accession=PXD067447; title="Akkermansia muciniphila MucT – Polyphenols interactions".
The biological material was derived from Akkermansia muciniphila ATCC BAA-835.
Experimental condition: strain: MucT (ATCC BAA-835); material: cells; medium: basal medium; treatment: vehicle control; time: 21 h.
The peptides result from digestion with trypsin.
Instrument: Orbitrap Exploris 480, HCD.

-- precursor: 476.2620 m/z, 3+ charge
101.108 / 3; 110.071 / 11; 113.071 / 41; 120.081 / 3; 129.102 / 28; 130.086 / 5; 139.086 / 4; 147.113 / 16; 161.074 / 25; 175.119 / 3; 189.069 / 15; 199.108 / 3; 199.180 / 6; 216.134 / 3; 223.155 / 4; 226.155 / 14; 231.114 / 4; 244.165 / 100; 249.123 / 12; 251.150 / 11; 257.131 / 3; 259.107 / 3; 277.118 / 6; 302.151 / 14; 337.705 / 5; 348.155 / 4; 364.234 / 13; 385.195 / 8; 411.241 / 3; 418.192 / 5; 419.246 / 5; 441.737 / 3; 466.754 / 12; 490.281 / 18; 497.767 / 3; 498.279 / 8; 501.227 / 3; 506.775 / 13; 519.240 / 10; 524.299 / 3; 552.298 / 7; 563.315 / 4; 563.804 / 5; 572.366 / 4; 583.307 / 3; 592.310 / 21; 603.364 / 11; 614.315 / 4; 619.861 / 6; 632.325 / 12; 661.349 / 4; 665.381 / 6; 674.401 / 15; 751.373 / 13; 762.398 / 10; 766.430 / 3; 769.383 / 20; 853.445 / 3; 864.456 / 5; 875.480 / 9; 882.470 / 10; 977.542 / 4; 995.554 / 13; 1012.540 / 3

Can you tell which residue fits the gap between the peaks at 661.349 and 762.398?
The observed gap, 101.049, agrees with the residue mass of threonine (T), 101.048.

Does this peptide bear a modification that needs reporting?
None.

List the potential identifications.
GMLIHLTSSKDPK, very strong

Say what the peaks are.
101.108 is imm K | 110.071 is imm H | 129.102 is y1-H2O | 130.086 is y1-NH3 | 147.113 is y1 | 161.074 is a2 | 189.069 is b2 | 216.134 is SK internal | 223.155 is IH-CO internal | 226.155 is y2-H2O | 244.165 is y2 | 251.150 is IH internal | 302.151 is b3 | 364.234 is LIH internal | 418.192 is SSKD internal | 497.767 is y9-H2O++ | 506.775 is y9++ | 524.299 is a5 | 552.298 is b5 | 563.315 is y10++ | 583.307 is b11-H2O++ | 592.310 is b11++ | 619.861 is y11++ | 632.325 is b12-NH3++ | 661.349 is y6 | 665.381 is b6 | 762.398 is y7 | 766.430 is b7 | 875.480 is y8 | 1012.540 is y9

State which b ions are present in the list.
b2, b3, b5, b6, b7 and b11.

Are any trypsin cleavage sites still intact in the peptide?
Yes: after K10 (1 in all).

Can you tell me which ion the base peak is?
That's y2 at m/z 244.165, in other words the last 2 residues (PK), charge 1+.

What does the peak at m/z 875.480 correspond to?
The ion observed at m/z 875.480 is y8. It represents the last 8 residues (LTSSKDPK), charge 1+.